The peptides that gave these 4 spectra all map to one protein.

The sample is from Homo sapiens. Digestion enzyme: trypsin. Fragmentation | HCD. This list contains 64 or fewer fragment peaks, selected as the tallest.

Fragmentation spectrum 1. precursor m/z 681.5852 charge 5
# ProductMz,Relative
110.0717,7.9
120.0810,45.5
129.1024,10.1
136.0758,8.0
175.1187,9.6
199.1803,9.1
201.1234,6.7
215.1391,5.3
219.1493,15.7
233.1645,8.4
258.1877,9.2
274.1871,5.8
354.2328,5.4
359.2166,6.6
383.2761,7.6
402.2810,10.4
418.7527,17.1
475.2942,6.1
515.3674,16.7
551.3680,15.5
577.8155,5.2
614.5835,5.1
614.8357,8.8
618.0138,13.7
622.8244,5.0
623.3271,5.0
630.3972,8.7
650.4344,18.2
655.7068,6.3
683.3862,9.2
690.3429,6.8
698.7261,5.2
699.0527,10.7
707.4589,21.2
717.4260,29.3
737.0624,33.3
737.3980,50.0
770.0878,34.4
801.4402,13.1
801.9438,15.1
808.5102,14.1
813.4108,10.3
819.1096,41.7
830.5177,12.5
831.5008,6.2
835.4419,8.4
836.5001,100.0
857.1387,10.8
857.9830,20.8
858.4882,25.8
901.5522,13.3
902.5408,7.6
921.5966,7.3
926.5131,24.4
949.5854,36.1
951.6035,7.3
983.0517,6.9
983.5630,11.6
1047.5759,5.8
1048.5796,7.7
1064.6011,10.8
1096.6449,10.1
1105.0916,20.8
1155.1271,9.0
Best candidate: LLRPAVGEIFVDELHLARYFYAISDIKVR
Confidence: almost certain
Annotation: b(8) at 836.5001, y(18)^3+i at 737.3980, F immonium at 120.0810, y(20)^3 at 819.1096, b(9) at 949.5854, y(19)^3 at 770.0878, y(18)^3 at 737.0624, y(6) at 717.4260, y(14)^2+i at 858.4882, y(15)^2 at 926.5131, b(7) at 707.4589, y(14)^2 at 857.9830, y(18)^2 at 1105.0916, b(6) at 650.4344, b(8)^2 at 418.7527, y(4) at 515.3674, b(5) at 551.3680, y(13)^2+i at 801.9438, y(15)^3 at 618.0138, y(8) at 901.5522, y(13)^2 at 801.4402, y(7) at 830.5177, y(9) at 1064.6011, y(3) at 402.2810, b(10) at 1096.6449, y(1) at 175.1187, y(4)^2 at 258.1877, a(2) at 199.1803, y(5) at 630.3972, Y immonium at 136.0758, H immonium at 110.0717, b(3) at 383.2761, y(16)^2 at 983.0517, int. IS at 201.1234, y(6)^2 at 359.2166, y(16)^3 at 655.7068, b(9)^2 at 475.2942, y(17)^2 at 1047.5759, y(2) at 274.1871, b(7)^2 at 354.2328, y(17)^3 at 698.7261

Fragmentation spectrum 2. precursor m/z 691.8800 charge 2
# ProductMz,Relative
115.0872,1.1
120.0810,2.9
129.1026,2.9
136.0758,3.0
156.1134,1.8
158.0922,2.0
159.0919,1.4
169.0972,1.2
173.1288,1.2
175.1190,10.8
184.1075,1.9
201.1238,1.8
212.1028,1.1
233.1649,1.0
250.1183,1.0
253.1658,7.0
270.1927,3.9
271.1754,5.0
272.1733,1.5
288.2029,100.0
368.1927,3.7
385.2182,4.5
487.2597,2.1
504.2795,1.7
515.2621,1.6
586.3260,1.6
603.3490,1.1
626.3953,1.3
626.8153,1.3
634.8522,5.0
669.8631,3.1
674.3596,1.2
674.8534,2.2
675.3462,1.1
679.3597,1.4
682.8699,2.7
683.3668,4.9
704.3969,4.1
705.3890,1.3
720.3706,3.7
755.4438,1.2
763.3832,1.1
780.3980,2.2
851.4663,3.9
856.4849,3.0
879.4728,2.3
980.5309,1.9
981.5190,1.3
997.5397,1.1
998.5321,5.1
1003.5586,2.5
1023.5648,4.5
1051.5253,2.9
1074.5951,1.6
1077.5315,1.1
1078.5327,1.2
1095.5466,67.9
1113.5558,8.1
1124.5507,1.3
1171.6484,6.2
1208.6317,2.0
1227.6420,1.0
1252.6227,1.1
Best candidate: LRDFFTVTDLR
Confidence: almost certain
Annotation: y(2) at 288.2029, b(9) at 1095.5466, y(1) at 175.1190, y(9) at 1113.5558, b(2)-NH3 at 253.1658, y(8) at 998.5321, y(2)-NH3 at 271.1754, prec-NH3^2 at 683.3668, b(3) at 385.2182, y(6) at 704.3969, y(7) at 851.4663, b(2) at 270.1927, b(3)-NH3 at 368.1927, F immonium at 120.0810, prec-H2O^2 at 682.8699, b(7) at 879.4728, b(6) at 780.3980, y(4)-NH3 at 487.2597, b(10) at 1208.6317, y(1)-NH3 at 158.0922, b(8) at 980.5309, int. TV at 201.1238, y(4) at 504.2795, b(4)-NH3 at 515.2621, y(5)-NH3 at 586.3260, b(5) at 679.3597, y(8)-NH3 at 981.5190, y(10)-NH3^2 at 626.8153, b(9)-NH3 at 1078.5327, int. TV-CO at 173.1288, y(5) at 603.3490, b(6)-NH3 at 763.3832, y(10)-NH3 at 1252.6227, b(9)-H2O at 1077.5315

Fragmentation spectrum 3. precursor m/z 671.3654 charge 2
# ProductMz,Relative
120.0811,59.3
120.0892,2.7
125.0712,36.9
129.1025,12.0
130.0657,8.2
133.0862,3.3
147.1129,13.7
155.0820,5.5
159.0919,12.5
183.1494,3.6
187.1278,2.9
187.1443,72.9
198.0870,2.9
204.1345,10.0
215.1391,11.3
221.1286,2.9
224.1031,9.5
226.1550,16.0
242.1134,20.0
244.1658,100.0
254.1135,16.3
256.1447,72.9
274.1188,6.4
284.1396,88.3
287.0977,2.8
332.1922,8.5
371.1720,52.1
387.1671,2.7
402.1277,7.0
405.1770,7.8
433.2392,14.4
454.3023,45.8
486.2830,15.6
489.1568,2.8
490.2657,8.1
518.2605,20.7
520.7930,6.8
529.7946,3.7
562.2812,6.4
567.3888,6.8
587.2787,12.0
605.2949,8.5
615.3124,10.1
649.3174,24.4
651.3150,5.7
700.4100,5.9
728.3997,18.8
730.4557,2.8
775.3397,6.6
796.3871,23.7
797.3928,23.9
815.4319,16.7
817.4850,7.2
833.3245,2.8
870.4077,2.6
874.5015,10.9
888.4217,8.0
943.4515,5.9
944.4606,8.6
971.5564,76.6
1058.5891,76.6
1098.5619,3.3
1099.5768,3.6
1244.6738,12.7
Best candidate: PWSPGSYLPIPK
Confidence: almost certain
Annotation: y(2) at 244.1658, b(2) at 284.1396, y(10) at 1058.5891, y(9) at 971.5564, a(2) at 256.1447, b(3) at 371.1720, y(4) at 454.3023, int. PGSYL at 518.2605, int. SPG at 242.1134, y(2)-H2O at 226.1550, y(9)^2 at 486.2830, y(1) at 147.1129, y(11) at 1244.6738, W immonium at 159.0919, y(1)-H2O at 129.1025, y(8) at 874.5015, int. PGSYLP at 615.3124, int. SPG-H2O at 224.1031, b(8) at 888.4217, int. PGSY at 405.1770, y(7) at 817.4850, y(10)-H2O^2 at 520.7930, y(5) at 567.3888, b(7) at 775.3397, int. WS at 274.1188, int. PG at 155.0820, y(10)^2 at 529.7946, b(10) at 1098.5619, y(6) at 730.4557, b(8)-H2O at 870.4077

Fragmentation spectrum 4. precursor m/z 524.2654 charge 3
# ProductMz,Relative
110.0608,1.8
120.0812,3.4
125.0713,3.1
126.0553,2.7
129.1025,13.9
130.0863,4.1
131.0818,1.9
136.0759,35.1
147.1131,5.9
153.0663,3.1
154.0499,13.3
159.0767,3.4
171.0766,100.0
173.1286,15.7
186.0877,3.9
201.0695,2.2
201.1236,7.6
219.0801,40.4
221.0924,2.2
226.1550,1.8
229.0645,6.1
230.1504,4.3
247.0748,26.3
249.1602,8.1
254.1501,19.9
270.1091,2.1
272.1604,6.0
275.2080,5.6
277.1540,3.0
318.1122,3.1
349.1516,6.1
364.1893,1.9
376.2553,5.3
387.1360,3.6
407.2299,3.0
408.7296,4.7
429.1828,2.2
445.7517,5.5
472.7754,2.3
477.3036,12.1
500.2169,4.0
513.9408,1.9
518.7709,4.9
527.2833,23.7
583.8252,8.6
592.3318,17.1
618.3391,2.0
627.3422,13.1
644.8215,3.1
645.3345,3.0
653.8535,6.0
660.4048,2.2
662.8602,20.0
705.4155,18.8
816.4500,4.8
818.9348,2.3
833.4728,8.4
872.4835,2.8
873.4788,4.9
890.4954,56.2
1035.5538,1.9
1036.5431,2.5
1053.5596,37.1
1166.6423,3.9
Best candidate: N[Deamidated]MASLYGQLDTTKK
Confidence: almost certain
Annotation: y(8) at 890.4954, a(2) at 219.0801, y(9) at 1053.5596, Y immonium at 136.0759, b(2) at 247.0748, y(9)^2 at 527.2833, y(12)^2 at 662.8602, int. ASL-H2O at 254.1501, y(6) at 705.4155, y(5) at 592.3318, int. SL-CO at 173.1286, y(1)-H2O at 129.1025, y(11)^2 at 627.3422, y(4) at 477.3036, y(10)^2 at 583.8252, y(7) at 833.4728, int. LY-CO at 249.1602, int. SL at 201.1236, b(2)-H2O at 229.0645, int. YGQ at 349.1516, int. ASL at 272.1604, y(12)-H2O^2 at 653.8535, y(1) at 147.1131, y(2) at 275.2080, y(8)^2 at 445.7517, y(3) at 376.2553, y(9)-NH3^2 at 518.7709, y(7)-NH3 at 816.4500, y(7)-NH3^2 at 408.7296, y(4)-H2O^2 at 230.1504, y(1)-NH3 at 130.0863, b(5)-H2O at 500.2169, y(10) at 1166.6423, int. GQ at 186.0877, b(4)-H2O at 387.1360, int. AS at 159.0767, b(3) at 318.1122, int. LY at 277.1540, y(8)-H2O at 872.4835, int. YG at 221.0924, y(11)-H2O^2 at 618.3391, int. AS-CO at 131.0818, y(9)-H2O at 1035.5538, int. SLY at 364.1893

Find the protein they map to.
Netrin-G1 (NTNG1, Q9Y2I2).

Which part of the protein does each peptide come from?
NMASLYGQLDTTKK (239-252), LRDFFTVTDLR (253-263), LLRPAVGEIFVDELHLARYFYAISDIKVR (266-294), PWSPGSYLPIPK (337-348).

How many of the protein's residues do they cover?
12% of the sequence (66 out of 539 residues).